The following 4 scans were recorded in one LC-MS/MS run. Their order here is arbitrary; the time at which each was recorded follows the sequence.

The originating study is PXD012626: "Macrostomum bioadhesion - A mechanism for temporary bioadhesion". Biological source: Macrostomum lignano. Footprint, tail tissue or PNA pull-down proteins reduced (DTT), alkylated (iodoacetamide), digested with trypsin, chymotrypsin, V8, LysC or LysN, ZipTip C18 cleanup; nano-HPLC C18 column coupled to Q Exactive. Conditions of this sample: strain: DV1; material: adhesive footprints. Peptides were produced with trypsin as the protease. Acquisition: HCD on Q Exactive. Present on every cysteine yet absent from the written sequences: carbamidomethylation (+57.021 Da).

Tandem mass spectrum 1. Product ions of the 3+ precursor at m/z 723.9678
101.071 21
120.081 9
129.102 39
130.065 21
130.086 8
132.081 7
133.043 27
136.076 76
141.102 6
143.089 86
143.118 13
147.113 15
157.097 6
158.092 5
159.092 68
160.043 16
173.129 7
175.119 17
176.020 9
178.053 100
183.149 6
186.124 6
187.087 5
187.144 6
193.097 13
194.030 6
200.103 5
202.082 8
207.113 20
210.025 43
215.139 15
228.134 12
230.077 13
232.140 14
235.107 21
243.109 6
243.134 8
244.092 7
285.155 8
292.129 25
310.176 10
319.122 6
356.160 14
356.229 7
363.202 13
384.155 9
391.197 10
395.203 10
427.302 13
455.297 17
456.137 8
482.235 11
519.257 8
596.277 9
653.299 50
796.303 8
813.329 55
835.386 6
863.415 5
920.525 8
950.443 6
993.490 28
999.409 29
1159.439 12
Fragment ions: 175.119 [y1]; 232.140 [y2]; 395.203 [y3]; 482.235 [y4]; 596.277 [y5]; 653.299 [y6]; 813.329 [y7]; 999.409 [y8]; 1159.439 [y9]; 235.107 [b2]; 292.129 [b3]; 391.197 [b4]; 519.257 [b5]; 158.092 [y1-NH3]; 796.303 [y7-NH3]; 207.113 [a2]; 363.202 [a4]; 228.134 [AGV internal]; 285.155 [GVQ internal]; 101.071 [immonium Q]; 133.043 [immonium C(cam)]; 136.076 [immonium Y]; 159.092 [immonium W]
Candidates, best first:
#1 YAGVQYSNQCWCGNSYGR [0.99]
RT: 31.8 min

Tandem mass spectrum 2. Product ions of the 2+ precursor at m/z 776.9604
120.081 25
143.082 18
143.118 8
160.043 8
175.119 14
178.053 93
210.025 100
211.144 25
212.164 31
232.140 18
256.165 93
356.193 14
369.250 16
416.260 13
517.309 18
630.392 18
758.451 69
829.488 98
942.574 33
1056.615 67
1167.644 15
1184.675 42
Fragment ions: 175.119 [y1]; 232.140 [y2]; 416.260 [y4]; 517.309 [y5]; 630.392 [y6]; 758.451 [y8]; 829.488 [y9]; 942.574 [y10]; 1056.615 [y11]; 1184.675 [y12]; 143.082 [b2]; 256.165 [b3]; 369.250 [b4]; 1167.644 [y12-NH3]; 356.193 [LQN internal]
Candidates, best first:
#1 AALLQNLAGALTALGR [0.99]
RT: 51.8 min

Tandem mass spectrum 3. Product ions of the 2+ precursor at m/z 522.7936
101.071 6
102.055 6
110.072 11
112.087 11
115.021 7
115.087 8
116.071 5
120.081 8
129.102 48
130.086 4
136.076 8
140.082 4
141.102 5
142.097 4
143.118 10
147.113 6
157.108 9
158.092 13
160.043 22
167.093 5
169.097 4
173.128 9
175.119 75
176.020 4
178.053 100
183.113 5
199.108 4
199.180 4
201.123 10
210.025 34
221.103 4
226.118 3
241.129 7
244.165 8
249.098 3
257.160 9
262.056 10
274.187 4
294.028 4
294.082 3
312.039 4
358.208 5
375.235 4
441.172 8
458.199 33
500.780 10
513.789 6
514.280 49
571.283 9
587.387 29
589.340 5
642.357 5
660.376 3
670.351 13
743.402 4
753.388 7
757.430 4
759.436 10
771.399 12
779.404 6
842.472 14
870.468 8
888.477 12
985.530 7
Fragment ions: 175.119 [y1]; 274.187 [y2]; 375.235 [y3]; 587.387 [y5]; 759.436 [y7]; 888.477 [y8]; 458.199 [b4]; 571.283 [b5]; 670.351 [b6]; 771.399 [b7]; 870.468 [b8]; 157.108 [y1-H2O]; 158.092 [y1-NH3]; 257.160 [y2-NH3]; 358.208 [y3-NH3]; 441.172 [b4-NH3]; 753.388 [b7-H2O]; 642.357 [a6]; 743.402 [a7]; 842.472 [a8]; 513.789 [p-H2O++]; 514.280 [p-NH3++]; 102.055 [immonium E]; 112.087 [immonium R-NH3]
Candidates, best first:
#1 REGDLVTVR [0.99]
RT: 22.8 min

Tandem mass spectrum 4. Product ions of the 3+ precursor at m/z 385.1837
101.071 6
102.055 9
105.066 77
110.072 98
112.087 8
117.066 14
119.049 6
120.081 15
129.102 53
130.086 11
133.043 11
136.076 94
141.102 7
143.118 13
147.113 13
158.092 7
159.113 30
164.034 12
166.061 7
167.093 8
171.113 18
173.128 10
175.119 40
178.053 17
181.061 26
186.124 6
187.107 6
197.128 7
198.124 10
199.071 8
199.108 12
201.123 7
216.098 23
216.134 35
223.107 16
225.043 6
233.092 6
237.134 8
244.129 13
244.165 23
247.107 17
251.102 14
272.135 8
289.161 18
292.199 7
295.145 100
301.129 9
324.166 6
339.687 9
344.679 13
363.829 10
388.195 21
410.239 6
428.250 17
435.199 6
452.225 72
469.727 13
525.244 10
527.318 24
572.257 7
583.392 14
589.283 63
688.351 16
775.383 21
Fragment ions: 175.119 [y1]; 289.161 [y2]; 452.225 [y3]; 589.283 [y4]; 295.145 [y4++]; 688.351 [y5]; 344.679 [y5++]; 775.383 [y6]; 388.195 [y6++]; 469.727 [y7++]; 216.098 [b2]; 158.092 [y1-NH3]; 272.135 [y2-NH3]; 435.199 [y3-NH3]; 572.257 [y4-NH3]; 525.244 [y8-NH3++]; 199.071 [b2-NH3]; 159.113 [SV-CO internal]; 187.107 [SV internal]; 223.107 [YS-CO internal]; 233.092 [YS-H2O internal]; 237.134 [VH internal]; 251.102 [YS internal]; 301.129 [HY internal]; 324.166 [SVH internal]; 101.071 [immonium Q]; 110.072 [immonium H]; 112.087 [immonium R-NH3]; 136.076 [immonium Y]
Candidates, best first:
#1 SQYSVHYNR [0.99]
RT: 20.7 min